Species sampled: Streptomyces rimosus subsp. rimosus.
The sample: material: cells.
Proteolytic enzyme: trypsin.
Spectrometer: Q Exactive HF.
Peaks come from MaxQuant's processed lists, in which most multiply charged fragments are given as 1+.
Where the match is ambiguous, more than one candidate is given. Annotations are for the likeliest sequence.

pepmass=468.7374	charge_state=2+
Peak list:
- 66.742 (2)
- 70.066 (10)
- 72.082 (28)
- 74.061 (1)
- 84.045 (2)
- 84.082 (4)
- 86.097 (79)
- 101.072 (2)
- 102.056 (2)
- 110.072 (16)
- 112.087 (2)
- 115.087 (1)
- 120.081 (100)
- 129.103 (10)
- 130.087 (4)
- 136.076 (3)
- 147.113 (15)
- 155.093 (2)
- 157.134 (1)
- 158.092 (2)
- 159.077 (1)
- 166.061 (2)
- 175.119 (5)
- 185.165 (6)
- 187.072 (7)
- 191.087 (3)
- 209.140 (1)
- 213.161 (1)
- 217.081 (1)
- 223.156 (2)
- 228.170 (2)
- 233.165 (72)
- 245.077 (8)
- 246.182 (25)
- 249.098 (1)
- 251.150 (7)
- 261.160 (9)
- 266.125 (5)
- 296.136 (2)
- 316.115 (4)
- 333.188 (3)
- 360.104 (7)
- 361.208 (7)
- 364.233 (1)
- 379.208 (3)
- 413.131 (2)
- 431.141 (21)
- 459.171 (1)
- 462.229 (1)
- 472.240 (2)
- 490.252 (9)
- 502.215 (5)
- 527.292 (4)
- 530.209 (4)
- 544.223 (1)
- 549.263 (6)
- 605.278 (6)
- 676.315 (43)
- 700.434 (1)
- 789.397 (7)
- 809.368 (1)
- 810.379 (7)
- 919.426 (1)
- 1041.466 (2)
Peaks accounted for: [(147.113, "y1"), (246.182, "y2"), (361.208, "y3"), (490.252, "y4"), (605.278, "y5"), (676.315, "y6"), (789.397, "y7"), (261.160, "b2"), (129.103, "y1-18"), (130.087, "y1-17"), (228.170, "y2-18"), (472.240, "y4-18"), (233.165, "a2"), (159.077, "int(AD-28)"), (187.072, "int(AD)"), (217.081, "int(DE-28)"), (245.077, "int(DE)"), (316.115, "int(ADE)"), (360.104, "int(DED)"), (431.141, "int(ADED)"), (459.171, "int(DEDV)"), (72.082, "immonium V"), (84.045, "immonium E-18"), (84.082, "immonium K-17"), (86.097, "immonium L/I"), (102.056, "immonium E"), (120.081, "immonium F")]
Likeliest peptide: FIADEDVK
How sure: near certain, 99%
Mods: none | Molecular formula: C42H65N9O15 | Monoisotopic mass: 935.4600 Da | Precursor error: +0.3 ppm | Cleavages seen: 7 of 7 | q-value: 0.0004 | Source protein: Glutamine synthetase (glnA3, A0ABY3Z7X3) | Location: 11-18 | Precursor neutral mass: 935.460 Da | Order not fixed by the main ion series: none